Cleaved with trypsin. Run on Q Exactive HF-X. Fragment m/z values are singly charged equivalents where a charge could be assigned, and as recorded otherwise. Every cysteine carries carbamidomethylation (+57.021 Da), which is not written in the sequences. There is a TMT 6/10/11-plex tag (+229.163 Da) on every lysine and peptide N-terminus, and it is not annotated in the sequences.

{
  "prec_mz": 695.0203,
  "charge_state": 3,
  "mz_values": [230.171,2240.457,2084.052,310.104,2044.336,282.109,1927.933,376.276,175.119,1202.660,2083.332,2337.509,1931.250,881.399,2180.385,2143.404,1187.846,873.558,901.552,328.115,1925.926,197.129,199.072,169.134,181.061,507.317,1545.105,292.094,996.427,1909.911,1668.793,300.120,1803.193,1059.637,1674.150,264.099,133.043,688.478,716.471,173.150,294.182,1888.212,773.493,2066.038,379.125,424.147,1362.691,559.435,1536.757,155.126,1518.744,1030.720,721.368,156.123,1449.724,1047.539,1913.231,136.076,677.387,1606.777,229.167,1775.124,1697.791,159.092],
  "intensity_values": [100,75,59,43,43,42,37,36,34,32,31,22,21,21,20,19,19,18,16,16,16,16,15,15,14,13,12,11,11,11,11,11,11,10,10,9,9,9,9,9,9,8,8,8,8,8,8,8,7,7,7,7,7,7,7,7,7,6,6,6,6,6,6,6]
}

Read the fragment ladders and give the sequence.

The precursor at m/z 695.0203, charge 3+, has a neutral mass of 2082.039 Da.

The y series is read from the C-terminus and starts from water plus a proton (19.018):
y1 175.119: +156.101 = R
y? 721.368: +546.249 = an unassigned stretch
y? 881.399: +160.031 = C(+57.02)
y? 996.427: +115.028 = D
The last y ion falls 1086.62 short of MH+, which corresponds to an unassigned stretch

b series, read from the N-terminus, beginning at a proton (1.007):
b2 716.471: +715.464 = a gap that may be E + K(+229.16), after taking off the terminal +229.16 (this step gives no order)
b3 773.493: +57.022 = G
b4 901.552: +128.059 = Q
b6 1202.660: +301.108 = a gap that may be D + W (this step gives no order)
b7 1362.691: +160.031 = C(+57.02)
b8 1449.724: +87.033 = S
b9 1536.757: +87.033 = S

b 901.552 plus y 996.427 differs from the neutral mass plus two protons by 186.07 = W
b 1536.757 plus y 175.119 differs from the neutral mass plus two protons by 372.18 = a mass that would fit W + W

These singly charged ions give only part of the sequence: [715.464]GQWDCSS[372.18]R.

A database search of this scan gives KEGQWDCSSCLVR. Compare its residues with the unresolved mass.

715.464 = (+229.16)-K(+229.16)E (calculated 715.463)
372.18 = C(+57.02)LV (calculated 372.183)
Total: 2082.039 Da calculated, 2082.039 Da from the precursor.

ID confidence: very strong, 99%
What each peak is: immonium C(cam) (133.043), immonium W (159.092), y1+ (175.119), tag ion (230.171), a1+ (559.435), a2+ (688.478), b2+ (716.471), y6+ (721.368), b3+ (773.493), a4+ (873.558), y7+ (881.399), b4+ (901.552), y8+ (996.427), b6+ (1202.660), b7+ (1362.691), b8+ (1449.724), b9-H2O+ (1518.744), b9+ (1536.757)